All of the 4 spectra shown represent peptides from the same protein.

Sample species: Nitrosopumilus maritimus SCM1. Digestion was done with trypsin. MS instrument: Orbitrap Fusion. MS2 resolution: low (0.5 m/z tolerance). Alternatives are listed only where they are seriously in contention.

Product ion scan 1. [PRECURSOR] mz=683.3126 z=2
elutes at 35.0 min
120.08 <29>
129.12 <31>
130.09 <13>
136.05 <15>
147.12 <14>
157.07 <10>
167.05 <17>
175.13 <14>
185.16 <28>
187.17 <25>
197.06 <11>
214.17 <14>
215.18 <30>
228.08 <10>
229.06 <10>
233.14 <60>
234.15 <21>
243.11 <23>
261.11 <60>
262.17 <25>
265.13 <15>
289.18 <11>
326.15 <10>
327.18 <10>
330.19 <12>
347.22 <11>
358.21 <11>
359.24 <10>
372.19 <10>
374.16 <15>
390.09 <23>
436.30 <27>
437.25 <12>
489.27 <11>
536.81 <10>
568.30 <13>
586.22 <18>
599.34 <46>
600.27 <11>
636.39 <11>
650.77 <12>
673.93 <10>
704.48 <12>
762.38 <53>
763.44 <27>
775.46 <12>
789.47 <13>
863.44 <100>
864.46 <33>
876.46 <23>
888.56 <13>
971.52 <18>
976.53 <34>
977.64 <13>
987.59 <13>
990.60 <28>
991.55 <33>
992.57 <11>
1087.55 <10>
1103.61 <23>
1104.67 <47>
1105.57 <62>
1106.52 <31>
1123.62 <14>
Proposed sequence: EMELTYYFNR [0.99]
Fragment ions:
120.08 → imm(F)
136.05 → imm(Y)
157.07 → y1-H2O
175.13 → y1
233.14 → a2
243.11 → b2-H2O
261.11 → b2
289.18 → y2
372.19 → b3-H2O
390.09 → b3
436.30 → y3
586.22 → b5-H2O
599.34 → y4
600.27 → y4 isotope
762.38 → y5
763.44 → y5 isotope
863.44 → y6
864.46 → y6 isotope
976.53 → y7
977.64 → y7 isotope
1087.55 → y8-H2O
1105.57 → y8
1106.52 → y8 isotope

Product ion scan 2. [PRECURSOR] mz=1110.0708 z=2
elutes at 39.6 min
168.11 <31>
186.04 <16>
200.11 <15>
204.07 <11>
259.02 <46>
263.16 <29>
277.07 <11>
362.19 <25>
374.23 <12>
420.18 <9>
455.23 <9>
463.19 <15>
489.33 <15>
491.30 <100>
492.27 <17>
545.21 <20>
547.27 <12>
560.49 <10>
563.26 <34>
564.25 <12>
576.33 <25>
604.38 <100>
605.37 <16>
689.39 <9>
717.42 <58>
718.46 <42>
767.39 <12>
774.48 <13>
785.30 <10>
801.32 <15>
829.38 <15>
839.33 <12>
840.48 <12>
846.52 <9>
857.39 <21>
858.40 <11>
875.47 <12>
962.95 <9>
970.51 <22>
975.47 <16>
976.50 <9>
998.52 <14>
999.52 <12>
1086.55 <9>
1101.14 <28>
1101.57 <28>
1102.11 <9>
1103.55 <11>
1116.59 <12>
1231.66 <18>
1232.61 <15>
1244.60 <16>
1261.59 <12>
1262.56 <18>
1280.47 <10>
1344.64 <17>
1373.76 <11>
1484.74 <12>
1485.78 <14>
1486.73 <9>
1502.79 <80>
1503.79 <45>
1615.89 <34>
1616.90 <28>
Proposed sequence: [-17.0265]-QLHEIIGTLQQEQGTADNIK [0.99]
Fragment ions:
362.19 → b3
374.23 → y3
463.19 → a4
489.33 → y4
491.30 → b4
492.27 → b4 isotope
560.49 → y5
576.33 → a5
604.38 → b5
605.37 → b5 isotope
689.39 → a6
717.42 → b6
718.46 → y7
774.48 → b7
829.38 → y8-NH3
846.52 → y8
875.47 → b8
970.51 → b9-H2O
975.47 → y9
976.50 → y9 isotope
1086.55 → y10-NH3
1101.14 → precursor-H2O++
1103.55 → y10
1116.59 → b10
1231.66 → y11
1232.61 → y11 isotope
1244.60 → b11
1344.64 → y12
1373.76 → b12
1484.74 → b13-NH3 or y14-H2O
1485.78 → y14-NH3
1486.73 → y14-NH3 isotope
1502.79 → y14
1503.79 → y14 isotope
1615.89 → y15
1616.90 → y15 isotope

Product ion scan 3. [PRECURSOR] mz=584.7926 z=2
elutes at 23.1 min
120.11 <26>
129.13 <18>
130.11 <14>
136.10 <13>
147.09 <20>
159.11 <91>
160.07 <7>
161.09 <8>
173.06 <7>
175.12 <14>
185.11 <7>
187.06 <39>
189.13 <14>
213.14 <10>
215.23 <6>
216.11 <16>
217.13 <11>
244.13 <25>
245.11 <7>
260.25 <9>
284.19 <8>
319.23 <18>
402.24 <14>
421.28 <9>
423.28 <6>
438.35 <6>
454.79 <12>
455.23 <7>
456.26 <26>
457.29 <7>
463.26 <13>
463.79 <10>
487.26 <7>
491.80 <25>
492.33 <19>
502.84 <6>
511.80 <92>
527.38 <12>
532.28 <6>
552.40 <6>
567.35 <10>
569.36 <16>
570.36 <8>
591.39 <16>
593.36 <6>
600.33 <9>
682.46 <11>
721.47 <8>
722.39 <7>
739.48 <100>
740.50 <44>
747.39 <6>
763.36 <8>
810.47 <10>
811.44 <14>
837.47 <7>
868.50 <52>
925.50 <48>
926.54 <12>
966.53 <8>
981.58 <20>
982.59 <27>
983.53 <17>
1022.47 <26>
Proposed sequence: DAGWGLLHGDK [0.99]
Fragment ions:
129.13 → y1-H2O
147.09 → y1
187.06 → b2
216.11 → a3
244.13 → b3
319.23 → y3
402.24 → a4
438.35 → y4-H2O
456.26 → y4
457.29 → y4 isotope
463.26 → y8++
487.26 → b5
491.80 → y9++
511.80 → b10++
527.38 → y10++
552.40 → y5-NH3
569.36 → y5
600.33 → b6
682.46 → y6
721.47 → y7-H2O
739.48 → y7
740.50 → y7 isotope
925.50 → y8
926.54 → y8 isotope
982.59 → y9
983.53 → y9 isotope
1022.47 → b10

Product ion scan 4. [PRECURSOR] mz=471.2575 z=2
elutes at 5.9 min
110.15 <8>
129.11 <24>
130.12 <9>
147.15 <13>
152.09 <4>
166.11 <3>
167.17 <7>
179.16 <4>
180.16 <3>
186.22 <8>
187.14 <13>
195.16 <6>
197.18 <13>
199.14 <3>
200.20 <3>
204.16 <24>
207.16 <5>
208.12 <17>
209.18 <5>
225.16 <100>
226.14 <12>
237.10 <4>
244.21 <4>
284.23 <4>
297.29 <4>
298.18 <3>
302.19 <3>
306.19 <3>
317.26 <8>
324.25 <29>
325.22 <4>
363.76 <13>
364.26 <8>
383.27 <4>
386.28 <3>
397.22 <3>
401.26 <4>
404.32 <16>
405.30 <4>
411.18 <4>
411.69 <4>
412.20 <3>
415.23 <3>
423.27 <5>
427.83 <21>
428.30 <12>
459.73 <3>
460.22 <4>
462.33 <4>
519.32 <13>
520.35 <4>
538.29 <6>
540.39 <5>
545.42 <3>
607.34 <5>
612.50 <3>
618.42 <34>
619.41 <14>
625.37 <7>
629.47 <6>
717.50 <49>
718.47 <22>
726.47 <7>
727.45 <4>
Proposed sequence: SHVVDSLGK [0.99]
Fragment ions:
110.15 → imm(H)
129.11 → y1-H2O
147.15 → y1
186.22 → y2-H2O
187.14 → y2-NH3
197.18 → a2
204.16 → y2
207.16 → b2-H2O
208.12 → b2-NH3
225.16 → b2
306.19 → b3-H2O
317.26 → y3
324.25 → b3
386.28 → y4-H2O
404.32 → y4
423.27 → b4
427.83 → y8++
519.32 → y5
538.29 → b5
607.34 → b6-H2O
618.42 → y6
619.41 → y6 isotope
625.37 → b6
717.50 → y7
718.47 → y7 isotope

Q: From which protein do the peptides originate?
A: Peptide chain release factor subunit 1 (prf1, A9A1E3).

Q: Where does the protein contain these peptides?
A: QLHEIIGTLQQEQGTADNIK (44-63), SHVVDSLGK (69-77), DAGWGLLHGDK (159-169), EMELTYYFNR (199-208).

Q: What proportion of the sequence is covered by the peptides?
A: Of the 426 residues in the protein, the peptides cover 50, or 12%.